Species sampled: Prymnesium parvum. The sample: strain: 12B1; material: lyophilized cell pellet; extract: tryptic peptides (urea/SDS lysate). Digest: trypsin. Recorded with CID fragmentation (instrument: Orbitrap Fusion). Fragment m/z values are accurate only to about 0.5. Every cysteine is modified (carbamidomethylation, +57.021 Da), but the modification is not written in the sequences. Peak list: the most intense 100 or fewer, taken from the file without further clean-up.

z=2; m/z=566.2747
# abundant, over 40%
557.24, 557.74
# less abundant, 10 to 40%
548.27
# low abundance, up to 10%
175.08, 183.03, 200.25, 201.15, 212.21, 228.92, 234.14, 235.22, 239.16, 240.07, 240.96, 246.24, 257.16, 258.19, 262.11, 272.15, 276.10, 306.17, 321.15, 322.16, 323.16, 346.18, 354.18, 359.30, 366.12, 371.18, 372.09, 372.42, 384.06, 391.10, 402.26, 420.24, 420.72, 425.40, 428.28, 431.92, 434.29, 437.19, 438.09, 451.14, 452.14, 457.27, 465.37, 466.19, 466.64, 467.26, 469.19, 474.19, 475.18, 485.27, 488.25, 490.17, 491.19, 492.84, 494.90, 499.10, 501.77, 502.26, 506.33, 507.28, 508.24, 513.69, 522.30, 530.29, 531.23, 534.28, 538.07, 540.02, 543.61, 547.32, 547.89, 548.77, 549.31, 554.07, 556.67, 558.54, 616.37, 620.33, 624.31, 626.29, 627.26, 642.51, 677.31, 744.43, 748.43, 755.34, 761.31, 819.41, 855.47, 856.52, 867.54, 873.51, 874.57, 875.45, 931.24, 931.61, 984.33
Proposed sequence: QKNHGMNFR
Assignment confidence: 0.99
Also possible: none in contention
Elemental formula: C47H74N18O13S
Theoretical neutral mass: 1130.5403 Da
Precursor error: -4.9 ppm
Bond coverage: 4 of 8
From protein: Ribulose bisphosphate carboxylase large chain (rbcL, Q9GFX2)
Peaks accounted for: 322.16 y2, 624.31 y5, 875.45 y7, 502.26 y8^2, 548.27 b5-17, 557.24 p-18^2